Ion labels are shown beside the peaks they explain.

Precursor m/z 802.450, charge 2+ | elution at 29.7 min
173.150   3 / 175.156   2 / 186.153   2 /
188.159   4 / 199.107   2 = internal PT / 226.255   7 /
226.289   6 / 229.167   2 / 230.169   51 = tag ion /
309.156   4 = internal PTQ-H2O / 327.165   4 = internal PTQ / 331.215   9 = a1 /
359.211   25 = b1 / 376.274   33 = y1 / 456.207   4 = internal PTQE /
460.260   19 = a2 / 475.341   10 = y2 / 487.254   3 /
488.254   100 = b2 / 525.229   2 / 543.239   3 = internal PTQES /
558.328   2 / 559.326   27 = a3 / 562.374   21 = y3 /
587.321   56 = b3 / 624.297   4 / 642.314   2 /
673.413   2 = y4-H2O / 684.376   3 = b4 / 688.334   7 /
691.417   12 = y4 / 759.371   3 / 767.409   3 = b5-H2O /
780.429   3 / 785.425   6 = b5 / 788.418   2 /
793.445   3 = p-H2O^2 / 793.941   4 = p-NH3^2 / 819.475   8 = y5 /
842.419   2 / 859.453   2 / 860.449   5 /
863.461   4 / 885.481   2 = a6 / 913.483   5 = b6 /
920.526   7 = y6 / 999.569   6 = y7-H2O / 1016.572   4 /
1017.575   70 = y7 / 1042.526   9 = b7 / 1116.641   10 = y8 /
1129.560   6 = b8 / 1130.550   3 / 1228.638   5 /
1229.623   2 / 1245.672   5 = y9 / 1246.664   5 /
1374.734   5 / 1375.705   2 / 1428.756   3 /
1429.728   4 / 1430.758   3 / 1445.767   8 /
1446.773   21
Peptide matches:
  (tmt)-EEVPTQESVK(tmt), probability 0.99
Theoretical neutral mass: 1602.8870 Da; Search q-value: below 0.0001; Species: Homo sapiens; Neutral mass: 1602.885 Da; Stretches of unproven order: none

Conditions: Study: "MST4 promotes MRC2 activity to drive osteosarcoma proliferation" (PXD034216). Taxon: Homo sapiens. Sample conditions: strain: SaOS-2; material: osteosarcoma cells; tmt mix: MST4 overexpression and empty vector control, three replicates each. enzyme=trypsin. Spectra were recorded on Orbitrap Fusion using HCD fragmentation.